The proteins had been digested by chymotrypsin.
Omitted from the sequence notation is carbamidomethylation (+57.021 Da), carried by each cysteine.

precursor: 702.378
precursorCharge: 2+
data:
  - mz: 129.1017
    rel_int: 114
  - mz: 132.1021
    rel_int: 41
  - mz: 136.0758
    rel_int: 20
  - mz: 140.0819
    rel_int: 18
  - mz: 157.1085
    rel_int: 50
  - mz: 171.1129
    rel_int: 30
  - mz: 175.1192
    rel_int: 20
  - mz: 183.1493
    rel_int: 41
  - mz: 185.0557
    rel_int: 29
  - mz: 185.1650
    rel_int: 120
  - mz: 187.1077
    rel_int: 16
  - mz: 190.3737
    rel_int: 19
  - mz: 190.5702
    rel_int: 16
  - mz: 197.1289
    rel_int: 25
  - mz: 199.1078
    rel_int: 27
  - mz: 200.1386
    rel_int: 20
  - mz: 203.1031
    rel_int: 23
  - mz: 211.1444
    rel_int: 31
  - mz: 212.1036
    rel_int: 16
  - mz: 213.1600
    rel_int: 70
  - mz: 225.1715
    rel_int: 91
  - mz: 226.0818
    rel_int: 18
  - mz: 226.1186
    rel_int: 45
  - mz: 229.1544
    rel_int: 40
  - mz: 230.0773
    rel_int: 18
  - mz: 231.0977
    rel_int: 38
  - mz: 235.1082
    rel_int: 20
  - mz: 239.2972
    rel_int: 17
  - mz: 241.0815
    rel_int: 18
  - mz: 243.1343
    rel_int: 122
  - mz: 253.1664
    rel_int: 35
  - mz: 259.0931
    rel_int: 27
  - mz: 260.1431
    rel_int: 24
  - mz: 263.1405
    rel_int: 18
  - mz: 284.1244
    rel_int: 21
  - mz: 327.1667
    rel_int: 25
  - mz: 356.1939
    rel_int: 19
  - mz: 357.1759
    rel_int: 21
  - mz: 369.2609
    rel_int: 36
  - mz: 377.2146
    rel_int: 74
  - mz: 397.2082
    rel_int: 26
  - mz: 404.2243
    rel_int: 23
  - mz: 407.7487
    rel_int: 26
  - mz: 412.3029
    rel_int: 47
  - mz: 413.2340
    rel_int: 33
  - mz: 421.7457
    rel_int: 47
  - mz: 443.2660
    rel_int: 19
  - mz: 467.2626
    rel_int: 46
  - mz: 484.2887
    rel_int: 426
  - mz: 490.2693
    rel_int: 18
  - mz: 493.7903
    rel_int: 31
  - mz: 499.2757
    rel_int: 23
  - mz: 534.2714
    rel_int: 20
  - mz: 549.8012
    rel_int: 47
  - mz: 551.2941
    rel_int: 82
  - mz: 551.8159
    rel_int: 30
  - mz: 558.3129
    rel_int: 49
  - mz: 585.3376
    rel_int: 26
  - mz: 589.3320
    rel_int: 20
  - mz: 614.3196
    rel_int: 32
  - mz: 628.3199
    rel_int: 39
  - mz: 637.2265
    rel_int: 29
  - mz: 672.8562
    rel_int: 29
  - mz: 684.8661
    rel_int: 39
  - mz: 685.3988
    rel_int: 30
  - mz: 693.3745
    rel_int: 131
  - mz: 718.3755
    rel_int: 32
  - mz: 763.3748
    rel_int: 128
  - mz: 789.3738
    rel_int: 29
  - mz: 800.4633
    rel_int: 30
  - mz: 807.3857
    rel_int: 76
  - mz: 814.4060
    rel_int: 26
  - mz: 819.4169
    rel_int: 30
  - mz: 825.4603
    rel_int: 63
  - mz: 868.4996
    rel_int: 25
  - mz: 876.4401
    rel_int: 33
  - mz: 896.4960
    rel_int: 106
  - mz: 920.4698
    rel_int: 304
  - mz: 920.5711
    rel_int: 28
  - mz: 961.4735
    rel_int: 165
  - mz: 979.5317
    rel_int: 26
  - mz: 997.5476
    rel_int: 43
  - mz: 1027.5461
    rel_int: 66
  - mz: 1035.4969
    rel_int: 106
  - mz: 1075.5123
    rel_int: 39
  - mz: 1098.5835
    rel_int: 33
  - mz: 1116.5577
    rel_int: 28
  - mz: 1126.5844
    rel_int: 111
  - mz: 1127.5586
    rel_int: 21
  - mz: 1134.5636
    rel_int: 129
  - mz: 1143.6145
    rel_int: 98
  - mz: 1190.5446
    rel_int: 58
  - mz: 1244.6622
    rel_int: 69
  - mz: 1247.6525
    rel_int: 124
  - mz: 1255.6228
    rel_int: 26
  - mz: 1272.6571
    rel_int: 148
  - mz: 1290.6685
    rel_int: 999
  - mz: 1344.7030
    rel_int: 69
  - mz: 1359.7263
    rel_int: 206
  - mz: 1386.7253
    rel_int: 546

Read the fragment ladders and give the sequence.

Precursor m/z 702.378, charge 2+, neutral mass 1402.741 Da.

y ladder from the C-terminus, baseline water + proton = 19.018:
y1 132.1021: +113.0843 = L/I
y ion 718.3755: +586.2734 = a gap (residues unknown)
y ion 819.4169: +101.0414 = T
y ion 920.4698: +101.0529 = T
y ion 1035.4969: +115.0271 = D
y ion 1134.5636: +99.0667 = V
y ion 1247.6525: +113.0889 = L/I
From: last y ion; to: whole peptide (MH+); difference: 156.10 = R

b-ion ladder, read starting at the N-terminus, from a single proton (1.007):
b ion 369.2609: +368.2536 = a gap (residues unknown)
b ion 484.2887: +115.0278 = D
b ion 585.3376: +101.0489 = T
b ion 1143.6145: +558.2769 = a gap (residues unknown)
b ion 1272.6571: +129.0426 = E
From the last b ion to the whole peptide (MH+ - H2O): 113.08 = L/I

b 1143.6145 plus y 718.3755 differs from the neutral mass plus two protons by 457.23 = a gap (residues unknown)

What the steps support is RLVDTT[457.23 Da]EL; they leave the rest open. Each L may be isoleucine.

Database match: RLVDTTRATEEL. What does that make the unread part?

RATE accounts for the 457.23 gap (calc. 457.228).
Whole peptide: calculated 1402.742 Da, measured 1402.741.

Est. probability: 99%
Marked peaks: y1 at 132.10, y2-H2O at 243.13, b2-NH3 at 253.17, b3 at 369.26, b7-NH3(2+) at 413.23, b7(2+) at 421.75, b4-NH3 at 467.26, b4 at 484.29, b9-NH3(2+) at 499.28, b5 at 585.34, b11-NH3(2+) at 628.32, precursor-H2O(2+) at 693.37, y6 at 718.38, y7 at 819.42, b7-NH3 at 825.46, b8-NH3 at 896.50, y8 at 920.47, b9-NH3 at 997.55, y9 at 1035.50, y10-H2O at 1116.56, b10-NH3 at 1126.58, y10 at 1134.56, b10 at 1143.61, a11 at 1244.66, y11 at 1247.65, b11-NH3 at 1255.62, b11 at 1272.66